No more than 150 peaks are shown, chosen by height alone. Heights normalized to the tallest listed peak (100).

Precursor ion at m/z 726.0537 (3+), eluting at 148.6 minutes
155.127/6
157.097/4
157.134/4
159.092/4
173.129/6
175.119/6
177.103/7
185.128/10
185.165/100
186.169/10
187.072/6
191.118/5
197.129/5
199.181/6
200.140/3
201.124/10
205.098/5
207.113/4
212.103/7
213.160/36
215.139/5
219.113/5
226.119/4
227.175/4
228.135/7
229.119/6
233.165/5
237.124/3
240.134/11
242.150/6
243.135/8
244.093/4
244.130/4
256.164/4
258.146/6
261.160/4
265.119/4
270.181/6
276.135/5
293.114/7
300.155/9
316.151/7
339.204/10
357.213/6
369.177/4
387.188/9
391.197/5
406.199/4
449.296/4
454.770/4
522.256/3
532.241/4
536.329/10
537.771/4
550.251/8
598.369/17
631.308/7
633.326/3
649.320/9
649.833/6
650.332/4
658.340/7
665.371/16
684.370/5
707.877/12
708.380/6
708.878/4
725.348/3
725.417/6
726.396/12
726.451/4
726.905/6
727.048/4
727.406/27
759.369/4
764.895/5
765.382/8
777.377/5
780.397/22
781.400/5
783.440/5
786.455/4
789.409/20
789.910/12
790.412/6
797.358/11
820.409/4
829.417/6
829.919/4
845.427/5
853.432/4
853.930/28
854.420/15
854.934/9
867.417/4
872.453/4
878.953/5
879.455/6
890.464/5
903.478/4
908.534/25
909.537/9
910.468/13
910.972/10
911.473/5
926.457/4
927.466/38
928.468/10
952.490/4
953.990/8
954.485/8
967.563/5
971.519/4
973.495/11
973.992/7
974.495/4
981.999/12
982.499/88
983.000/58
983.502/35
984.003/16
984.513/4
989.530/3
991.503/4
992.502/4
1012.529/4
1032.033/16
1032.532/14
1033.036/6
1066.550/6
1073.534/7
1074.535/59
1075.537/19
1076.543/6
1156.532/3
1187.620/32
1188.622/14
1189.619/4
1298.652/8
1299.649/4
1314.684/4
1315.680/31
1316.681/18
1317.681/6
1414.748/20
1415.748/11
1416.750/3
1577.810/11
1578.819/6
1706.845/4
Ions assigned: 185.128 = y1, 256.164 = y2, 449.296 = y4, 536.329 = y5, 665.371 = y6, 780.397 = y7, 927.466 = y8, 1074.535 = y9, 537.771 = y9++, 1187.620 = y10, 1315.680 = y11, 658.340 = y11++, 1414.748 = y12, 707.877 = y12++, 1577.810 = y13, 789.409 = y13++, 1706.845 = y14, 853.930 = y14++, 910.468 = y15++, 953.990 = y16++, 982.499 = y17++, 1032.033 = y18++, 213.160 = b2, 270.181 = b3, 357.213 = b4, 989.530 = b9, 1298.652 = y11-NH3, 649.833 = y11-NH3++, 973.495 = y17-H2O++, 339.204 = b4-H2O, 971.519 = b9-H2O, 952.490 = b17-NH3++, 185.165 = a2, 157.097 = int VG, 173.129 = int SI-CO, 200.140 = int VQ-CO, 201.124 = int SI, 215.139 = int IE-CO, 226.119 = int VGS-H2O, 228.135 = int VQ, 233.165 = int LF-CO, 240.134 = int GSI-H2O, 242.150 = int QL, 243.135 = int IE, 244.130 = int VGS, 258.146 = int GSI, 261.160 = int LF, 265.119 = int EY-CO, 293.114 = int EY, 387.188 = int GSIE, 391.197 = int YVQ, 406.199 = int IEY, 186.169 = a2 13C, 650.332 = y11-NH3++ 13C, 708.380 = y12++ 13C, 708.878 = y12++ 13C2, 781.400 = y7 13C, 789.910 = y13++ 13C, 790.412 = y13++ 13C2, 910.972 = y15++ 13C, 911.473 = y15++ 13C2, 928.468 = y8 13C, 954.485 = y16++ 13C, 973.992 = y17-H2O++ 13C, 974.495 = y17-H2O++ 13C2, 983.000 = y17++ 13C, 983.502 = y17++ 13C2, 984.003 = y17++ 13C3, 1032.532 = y18++ 13C, 1033.036 = y18++ 13C2, 1075.537 = y9 13C, 1076.543 = y9 13C2, 1188.622 = y10 13C, 1189.619 = y10 13C2, 1299.649 = y11-NH3 13C, 1316.681 = y11 13C, 1317.681 = y11 13C2, 1415.748 = y12 13C, 1416.750 = y12 13C2, 1578.819 = y13 13C
Ranking: {"IVGSIEYVQLFFDESGK[Label:13C(6)15N(2)]AR[Label:13C(6)15N(4)]": "confident, 99%"}
Modified residues: a heavy SILAC label on K17 and a heavy SILAC label on R19
Formula: C87[13C]12H152N18[15N]6O30
Theoretical neutral mass: 2175.1331 Da
Error: +2.8 ppm
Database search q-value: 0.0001
From protein: FI21236p1 (rump, Q9VHC7)
Location: 80-98
Species: Drosophila melanogaster
Measured neutral mass: 2175.139 Da

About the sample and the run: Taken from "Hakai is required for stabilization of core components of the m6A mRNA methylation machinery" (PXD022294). The sample analysed here came from Drosophila melanogaster. The protease used was trypsin. Instrument: Q Exactive Plus (fragmentation by HCD).